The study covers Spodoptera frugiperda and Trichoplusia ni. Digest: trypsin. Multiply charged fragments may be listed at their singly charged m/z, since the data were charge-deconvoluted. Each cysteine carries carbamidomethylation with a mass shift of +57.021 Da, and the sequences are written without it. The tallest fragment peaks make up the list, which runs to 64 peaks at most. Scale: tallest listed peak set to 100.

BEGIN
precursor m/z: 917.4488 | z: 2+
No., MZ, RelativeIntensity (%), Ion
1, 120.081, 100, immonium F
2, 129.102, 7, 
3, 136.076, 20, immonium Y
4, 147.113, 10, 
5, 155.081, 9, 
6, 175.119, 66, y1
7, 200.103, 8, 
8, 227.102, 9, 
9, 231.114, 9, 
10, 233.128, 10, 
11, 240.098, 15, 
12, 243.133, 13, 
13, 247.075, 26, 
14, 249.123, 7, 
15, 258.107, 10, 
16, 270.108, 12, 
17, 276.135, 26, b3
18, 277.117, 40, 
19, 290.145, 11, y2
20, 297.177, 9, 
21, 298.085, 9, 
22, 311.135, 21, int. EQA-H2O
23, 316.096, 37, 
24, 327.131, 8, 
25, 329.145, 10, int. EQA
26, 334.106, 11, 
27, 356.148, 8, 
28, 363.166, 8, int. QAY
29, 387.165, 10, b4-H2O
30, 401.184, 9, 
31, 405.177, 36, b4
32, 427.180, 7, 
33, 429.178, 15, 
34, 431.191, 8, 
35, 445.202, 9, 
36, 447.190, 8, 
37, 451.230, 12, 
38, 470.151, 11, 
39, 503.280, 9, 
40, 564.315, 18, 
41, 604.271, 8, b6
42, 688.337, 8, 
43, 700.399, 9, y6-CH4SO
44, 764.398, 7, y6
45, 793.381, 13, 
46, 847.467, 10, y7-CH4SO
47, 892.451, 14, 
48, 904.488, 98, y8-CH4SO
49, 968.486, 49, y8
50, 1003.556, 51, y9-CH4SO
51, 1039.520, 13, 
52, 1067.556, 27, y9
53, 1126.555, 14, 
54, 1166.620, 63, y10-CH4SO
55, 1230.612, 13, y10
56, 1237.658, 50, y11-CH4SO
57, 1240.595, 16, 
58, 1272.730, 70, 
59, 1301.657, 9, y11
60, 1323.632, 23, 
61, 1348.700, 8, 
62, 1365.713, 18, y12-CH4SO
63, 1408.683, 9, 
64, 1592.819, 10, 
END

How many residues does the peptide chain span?
16 amino acid residues.

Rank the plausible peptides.
GAFEQAYVGFTM(+15.99)LLDR, probability 0.99

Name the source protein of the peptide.
tRNA (32-2'-O)-methyltransferase regulator THADA (LOC118267903, A0A9R0DP01, Spodoptera frugiperda), residues 988 to 1003 (not unique: other genes encoding it, 1).